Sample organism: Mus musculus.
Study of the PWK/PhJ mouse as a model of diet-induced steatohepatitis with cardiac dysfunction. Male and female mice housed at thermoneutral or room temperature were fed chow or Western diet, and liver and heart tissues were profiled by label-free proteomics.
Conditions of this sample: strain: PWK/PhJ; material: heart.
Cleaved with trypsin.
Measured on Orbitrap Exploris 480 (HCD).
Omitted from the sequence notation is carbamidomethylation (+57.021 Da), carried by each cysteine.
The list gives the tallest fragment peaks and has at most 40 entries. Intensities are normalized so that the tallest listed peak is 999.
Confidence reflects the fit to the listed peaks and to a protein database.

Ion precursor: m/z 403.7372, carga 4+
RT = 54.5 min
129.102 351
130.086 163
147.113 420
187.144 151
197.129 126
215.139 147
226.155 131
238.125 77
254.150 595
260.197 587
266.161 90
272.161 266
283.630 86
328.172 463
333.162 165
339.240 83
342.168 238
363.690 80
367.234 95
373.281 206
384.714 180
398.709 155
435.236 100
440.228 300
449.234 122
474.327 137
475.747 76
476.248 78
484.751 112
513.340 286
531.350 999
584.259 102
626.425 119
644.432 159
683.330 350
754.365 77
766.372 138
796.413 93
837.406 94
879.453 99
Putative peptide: KHGCTVLTALGTILK (prob. 99%)
Modifications: only the fixed ones; Molecular formula: C71H126N20O20S; Explained intensity: 82%; Backbone bonds with an ion: 11 of 14; Protein: Myoglobin (Mb, P04247); Position in protein: 64-78; Species: Mus musculus; Residues the ladder does not order: K1-H2, G3-T5
Fragment ions:
129.102: y1-H2O
130.086: y1-NH3
147.113: y1
187.144: y3^2
197.129: internal-LT-H2O
215.139: internal-LT
254.150: internal-LGT-H2O
260.197: y2
266.161: b2
272.161: internal-LGT
283.630: b5-H2O^2
333.162: b6-H2O^2
342.168: b6^2
373.281: y3
398.709: b7^2
440.228: b8-H2O^2
449.234: b8^2
474.327: y4
475.747: b9-H2O^2
476.248: b9-H2O^2 M+1
484.751: b9^2
513.340: y5-H2O
531.350: y5
584.259: b5
626.425: y6-H2O
644.432: y6
683.330: b6
796.413: b7
879.453: b8-H2O